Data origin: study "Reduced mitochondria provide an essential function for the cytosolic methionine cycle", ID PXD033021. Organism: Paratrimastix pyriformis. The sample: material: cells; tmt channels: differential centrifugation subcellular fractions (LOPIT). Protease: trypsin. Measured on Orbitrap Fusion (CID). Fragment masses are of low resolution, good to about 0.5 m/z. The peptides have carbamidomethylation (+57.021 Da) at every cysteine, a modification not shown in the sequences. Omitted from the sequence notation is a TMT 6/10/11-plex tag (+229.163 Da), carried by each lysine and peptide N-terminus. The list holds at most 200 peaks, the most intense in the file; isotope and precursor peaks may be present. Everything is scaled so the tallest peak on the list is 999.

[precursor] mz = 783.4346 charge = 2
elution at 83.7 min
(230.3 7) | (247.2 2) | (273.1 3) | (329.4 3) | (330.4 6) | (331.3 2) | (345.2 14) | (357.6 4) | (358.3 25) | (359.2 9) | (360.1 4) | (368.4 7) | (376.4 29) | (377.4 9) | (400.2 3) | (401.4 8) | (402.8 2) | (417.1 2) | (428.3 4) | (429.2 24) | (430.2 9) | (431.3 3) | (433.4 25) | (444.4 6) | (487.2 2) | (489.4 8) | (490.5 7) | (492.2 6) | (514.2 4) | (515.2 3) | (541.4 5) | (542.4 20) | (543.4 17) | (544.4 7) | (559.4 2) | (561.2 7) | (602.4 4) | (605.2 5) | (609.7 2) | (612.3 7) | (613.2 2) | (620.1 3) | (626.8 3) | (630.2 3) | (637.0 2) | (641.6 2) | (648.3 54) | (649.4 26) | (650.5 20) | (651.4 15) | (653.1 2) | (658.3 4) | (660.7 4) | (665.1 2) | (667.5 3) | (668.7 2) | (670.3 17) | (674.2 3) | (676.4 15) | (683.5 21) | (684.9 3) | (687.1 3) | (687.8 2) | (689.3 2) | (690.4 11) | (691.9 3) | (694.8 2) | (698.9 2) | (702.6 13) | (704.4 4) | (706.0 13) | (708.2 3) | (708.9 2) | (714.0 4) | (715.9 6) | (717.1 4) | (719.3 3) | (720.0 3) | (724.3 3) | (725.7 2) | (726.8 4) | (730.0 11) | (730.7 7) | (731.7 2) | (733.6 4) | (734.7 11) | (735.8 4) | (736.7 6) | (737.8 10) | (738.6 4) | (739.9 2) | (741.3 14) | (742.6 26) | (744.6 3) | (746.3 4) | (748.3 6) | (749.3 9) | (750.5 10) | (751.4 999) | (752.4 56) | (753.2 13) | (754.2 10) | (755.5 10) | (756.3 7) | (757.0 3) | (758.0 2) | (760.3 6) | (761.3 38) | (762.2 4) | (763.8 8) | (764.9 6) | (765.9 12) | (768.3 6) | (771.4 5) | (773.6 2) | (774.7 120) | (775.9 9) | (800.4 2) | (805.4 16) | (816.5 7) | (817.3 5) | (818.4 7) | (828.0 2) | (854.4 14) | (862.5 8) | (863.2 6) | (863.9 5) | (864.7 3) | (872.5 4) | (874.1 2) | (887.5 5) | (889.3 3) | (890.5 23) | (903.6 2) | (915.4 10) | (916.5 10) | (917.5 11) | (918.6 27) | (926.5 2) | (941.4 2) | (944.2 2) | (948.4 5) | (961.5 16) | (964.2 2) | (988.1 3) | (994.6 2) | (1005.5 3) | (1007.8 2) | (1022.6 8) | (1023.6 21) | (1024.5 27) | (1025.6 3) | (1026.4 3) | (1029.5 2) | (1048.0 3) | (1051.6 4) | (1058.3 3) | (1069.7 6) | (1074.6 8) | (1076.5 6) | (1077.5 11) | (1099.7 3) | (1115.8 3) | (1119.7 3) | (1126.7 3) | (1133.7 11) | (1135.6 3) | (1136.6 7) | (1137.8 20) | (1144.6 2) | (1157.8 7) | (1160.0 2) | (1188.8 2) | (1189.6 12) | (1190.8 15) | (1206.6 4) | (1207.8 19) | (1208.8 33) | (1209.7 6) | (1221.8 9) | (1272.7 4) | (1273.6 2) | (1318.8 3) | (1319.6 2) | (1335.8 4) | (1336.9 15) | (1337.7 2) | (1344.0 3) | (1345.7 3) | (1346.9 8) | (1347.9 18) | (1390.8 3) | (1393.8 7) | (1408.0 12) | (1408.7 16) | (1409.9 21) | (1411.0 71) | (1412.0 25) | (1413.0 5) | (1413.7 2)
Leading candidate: DM[Oxidation]LAEISQGK
Assignment confidence: very likely
Close rivals: none
PTMs: oxidation on M2
Formula: C61[13C]8H118N14[15N]2O22S
Precursor mass error: +0.6 ppm
Intensity explained: 10%
Backbone bonds with an ion: 4 of 9
Protein: 60S ribosomal protein L12-A (PAPYR_9600, A0ABQ8UAS1)
Location: 150-159
Organism: Paratrimastix pyriformis
Neutral mass: 1564.855 Da
Stretches of unproven order: D1-E5, S7-Q8
Labelled peaks: 358.3 y1-H2O, 376.4 y1, 377.4 y1 M+1, 433.4 y2, 761.3 y5, 762.2 y5 M+1, 774.7 precursor-H2O++, 918.6 b6